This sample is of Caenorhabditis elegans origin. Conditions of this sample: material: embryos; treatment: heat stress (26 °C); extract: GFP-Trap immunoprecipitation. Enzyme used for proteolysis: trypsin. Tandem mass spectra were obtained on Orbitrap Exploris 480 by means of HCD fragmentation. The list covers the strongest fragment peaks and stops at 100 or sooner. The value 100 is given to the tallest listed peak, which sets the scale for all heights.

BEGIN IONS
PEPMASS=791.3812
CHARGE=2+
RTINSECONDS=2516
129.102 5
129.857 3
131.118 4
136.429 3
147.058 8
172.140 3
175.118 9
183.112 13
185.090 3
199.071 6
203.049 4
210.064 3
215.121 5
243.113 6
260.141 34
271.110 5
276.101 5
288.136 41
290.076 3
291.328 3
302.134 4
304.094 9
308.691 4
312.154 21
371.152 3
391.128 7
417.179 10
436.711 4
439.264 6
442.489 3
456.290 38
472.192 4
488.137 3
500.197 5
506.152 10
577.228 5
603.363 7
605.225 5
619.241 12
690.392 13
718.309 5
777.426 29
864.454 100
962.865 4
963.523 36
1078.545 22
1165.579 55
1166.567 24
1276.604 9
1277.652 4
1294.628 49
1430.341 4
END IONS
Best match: LC[Propionamide]ESDVSSSFPALR
Certainty: 75%
Could also be: other (25%)
Marked peaks: y1 (175.12), a2 (260.14), internal-C[Propionamide]E-CO (276.10), b2 (288.14), internal-SDV (302.13), internal-C[Propionamide]E (304.09), internal-C[Propionamide]ES (391.13), b3 (417.18), y4-NH3 (439.26), y4 (456.29), internal-C[Propionamide]ESD (506.15), y5 (603.36), b5 (619.24), y6 (690.39), b6 (718.31), y7 (777.43), y8 (864.45), y9 (963.52), y10 (1078.55), y11 (1165.58), y12-H2O (1276.60), y12 (1294.63)